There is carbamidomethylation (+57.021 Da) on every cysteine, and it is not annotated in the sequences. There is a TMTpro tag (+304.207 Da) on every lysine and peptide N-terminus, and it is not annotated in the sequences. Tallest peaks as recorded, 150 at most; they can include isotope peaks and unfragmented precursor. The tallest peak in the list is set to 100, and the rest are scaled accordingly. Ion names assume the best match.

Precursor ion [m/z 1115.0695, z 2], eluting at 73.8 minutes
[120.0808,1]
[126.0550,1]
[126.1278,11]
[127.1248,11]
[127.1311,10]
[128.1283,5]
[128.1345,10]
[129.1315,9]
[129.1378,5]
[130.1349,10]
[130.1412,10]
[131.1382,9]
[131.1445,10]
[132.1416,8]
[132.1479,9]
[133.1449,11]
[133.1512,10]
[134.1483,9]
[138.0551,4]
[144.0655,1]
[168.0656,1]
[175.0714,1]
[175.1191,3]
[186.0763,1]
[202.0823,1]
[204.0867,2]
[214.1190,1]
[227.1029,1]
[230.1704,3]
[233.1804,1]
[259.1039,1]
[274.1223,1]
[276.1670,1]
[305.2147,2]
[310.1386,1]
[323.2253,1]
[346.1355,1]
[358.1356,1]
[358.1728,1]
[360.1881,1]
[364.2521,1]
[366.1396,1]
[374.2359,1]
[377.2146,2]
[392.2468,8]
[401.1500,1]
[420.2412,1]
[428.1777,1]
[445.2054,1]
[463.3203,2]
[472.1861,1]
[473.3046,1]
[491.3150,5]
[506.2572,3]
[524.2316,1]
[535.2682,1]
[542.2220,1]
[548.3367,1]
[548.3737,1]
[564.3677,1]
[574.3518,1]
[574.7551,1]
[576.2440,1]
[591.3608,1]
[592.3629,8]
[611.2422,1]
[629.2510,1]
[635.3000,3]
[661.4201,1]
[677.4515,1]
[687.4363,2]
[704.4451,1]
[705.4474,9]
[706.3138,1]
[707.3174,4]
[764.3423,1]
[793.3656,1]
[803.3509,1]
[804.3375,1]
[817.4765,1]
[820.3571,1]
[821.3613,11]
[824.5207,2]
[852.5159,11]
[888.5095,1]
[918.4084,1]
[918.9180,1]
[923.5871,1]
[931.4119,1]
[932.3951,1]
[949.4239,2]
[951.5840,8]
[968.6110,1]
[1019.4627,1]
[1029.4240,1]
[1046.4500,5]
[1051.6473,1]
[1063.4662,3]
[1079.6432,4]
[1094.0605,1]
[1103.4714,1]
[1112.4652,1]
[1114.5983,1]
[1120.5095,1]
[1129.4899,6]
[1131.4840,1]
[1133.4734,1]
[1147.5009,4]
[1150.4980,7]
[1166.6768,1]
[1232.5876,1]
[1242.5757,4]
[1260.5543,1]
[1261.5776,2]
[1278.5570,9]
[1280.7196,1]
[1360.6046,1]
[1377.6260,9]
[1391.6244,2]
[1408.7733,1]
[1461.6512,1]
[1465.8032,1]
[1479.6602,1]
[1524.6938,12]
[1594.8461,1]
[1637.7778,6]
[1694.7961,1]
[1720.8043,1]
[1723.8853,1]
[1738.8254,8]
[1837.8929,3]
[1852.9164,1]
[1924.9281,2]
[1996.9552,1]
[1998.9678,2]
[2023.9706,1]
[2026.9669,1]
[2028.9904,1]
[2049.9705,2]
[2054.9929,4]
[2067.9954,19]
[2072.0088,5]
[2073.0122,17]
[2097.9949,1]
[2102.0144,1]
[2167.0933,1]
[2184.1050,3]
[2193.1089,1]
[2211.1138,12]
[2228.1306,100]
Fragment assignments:
m/z 175.1191: y1+ +R
m/z 276.1670: y2+ +T
m/z 377.2146: y3+ +T
m/z 506.2572: y4+ +E
m/z 635.3000: y5+ +E
m/z 764.3423: y6+ +E
m/z 821.3613: y7+ +G
m/z 949.4239: y8+ +Q
m/z 1063.4662: y9+ +N
m/z 1150.4980: y10+ +S
m/z 1278.5570: y11+ +Q
m/z 1377.6260: y12+ +V
m/z 1524.6938: y13+ +F
m/z 1637.7778: y14+ +L
m/z 1738.8254: y15+ +T
m/z 1837.8929: y16+ +V
m/z 392.2468: b1+ +S
m/z 491.3150: b2+ +V
m/z 592.3629: b3+ +T
m/z 705.4474: b4+ +L
m/z 852.5159: b5+ +F
m/z 951.5840: b6+ +V
m/z 1079.6432: b7+ +Q
m/z 1166.6768: b8+ +S
m/z 1280.7196: b9+ +N
m/z 1408.7733: b10+ +Q
m/z 1465.8032: b11+ +G
m/z 1594.8461: b12+ +E
m/z 1723.8853: b13+ +E
m/z 1852.9164: b14+ +E
m/z 360.1881: y3-NH3+
m/z 803.3509: y7-H2O+
m/z 804.3375: y7-NH3+
m/z 931.4119: y8-H2O+
m/z 932.3951: y8-NH3+
m/z 1133.4734: y10-NH3+
m/z 1260.5543: y11-H2O+
m/z 1360.6046: y12-NH3+
m/z 1720.8043: y15-H2O+
m/z 473.3046: b2-H2O+
m/z 574.3518: b3-H2O+
m/z 687.4363: b4-H2O+
m/z 364.2521: a1+
m/z 463.3203: a2+
m/z 564.3677: a3+
m/z 677.4515: a4+
m/z 824.5207: a5+
m/z 923.5871: a6+
m/z 1051.6473: a7+
m/z 202.0823: internal-SN
m/z 120.0808: F immonium
m/z 305.2147: tag ion
m/z 126.1278: reporter
m/z 127.1248: reporter
m/z 127.1311: reporter
m/z 128.1283: reporter
m/z 128.1345: reporter
m/z 129.1315: reporter
m/z 129.1378: reporter
m/z 130.1349: reporter
m/z 130.1412: reporter
m/z 131.1382: reporter
m/z 131.1445: reporter
m/z 132.1416: reporter
m/z 132.1479: reporter
m/z 133.1449: reporter
m/z 133.1512: reporter
m/z 134.1483: reporter
Leading candidate: SVTLFVQSNQGEEETTR, 99%
Calculated mass: 2228.1245 Da | Error: -0.0 ppm | Matched intensity: 56% | Cleavages seen: 16 of 16 | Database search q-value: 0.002 | Protein: Thioredoxin-like protein 1 (Txnl1, Q920J4) | Measured neutral mass: 2228.124 Da | Specificity: one end was not made by the enzyme

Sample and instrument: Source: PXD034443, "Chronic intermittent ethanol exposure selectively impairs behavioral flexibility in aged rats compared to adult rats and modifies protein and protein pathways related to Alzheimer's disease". The biological source of the sample is Rattus norvegicus. Sample details: material: hippocampus; time: young adult (8 weeks old at start); tmt mix: ethanol gavage and water gavage rats; fraction: 1. Digest: trypsin. Note that the instrument was Q Exactive HF.